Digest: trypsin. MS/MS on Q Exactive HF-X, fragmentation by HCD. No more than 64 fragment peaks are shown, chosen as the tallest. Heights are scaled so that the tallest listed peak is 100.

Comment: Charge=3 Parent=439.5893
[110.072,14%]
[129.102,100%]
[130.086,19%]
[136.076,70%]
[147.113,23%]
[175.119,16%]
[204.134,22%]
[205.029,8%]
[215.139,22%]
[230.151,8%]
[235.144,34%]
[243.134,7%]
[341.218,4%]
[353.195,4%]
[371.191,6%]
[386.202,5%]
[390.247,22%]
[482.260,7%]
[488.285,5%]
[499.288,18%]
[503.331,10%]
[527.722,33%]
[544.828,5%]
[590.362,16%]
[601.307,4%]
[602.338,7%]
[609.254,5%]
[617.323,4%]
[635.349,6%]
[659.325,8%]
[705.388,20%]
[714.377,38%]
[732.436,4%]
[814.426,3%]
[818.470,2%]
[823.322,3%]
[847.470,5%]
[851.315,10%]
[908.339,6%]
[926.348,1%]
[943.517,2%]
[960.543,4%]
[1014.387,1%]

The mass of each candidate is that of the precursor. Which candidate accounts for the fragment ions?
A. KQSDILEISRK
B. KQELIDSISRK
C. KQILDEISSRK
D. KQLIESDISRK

Answer B: KQELIDSISRK. Match counts for b and y ions: 4 for A, 10 for B, 3 for C and 6 for D.

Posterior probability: 0.99
Peak annotations: y1 +K = 147.113, y3 +SR = 390.247, y4 +I = 503.331, y5 +S = 590.362, y6 +D = 705.388, y6²⁺ = 353.195, y7 +I = 818.470, b3 +KQE = 386.202, b4 +L = 499.288, b7 +IDS = 814.426, y1-H2O = 129.102, y1-NH3 = 130.086, b4-NH3 = 482.260, int QEL = 371.191
Probably co-isolated: LEETKPEIAER, charge 3, m/z 438.90; its peaks: y1 = 175.119, b2 = 243.134, y4 = 488.285, y5 = 617.323, y6 = 714.377, y8 = 943.517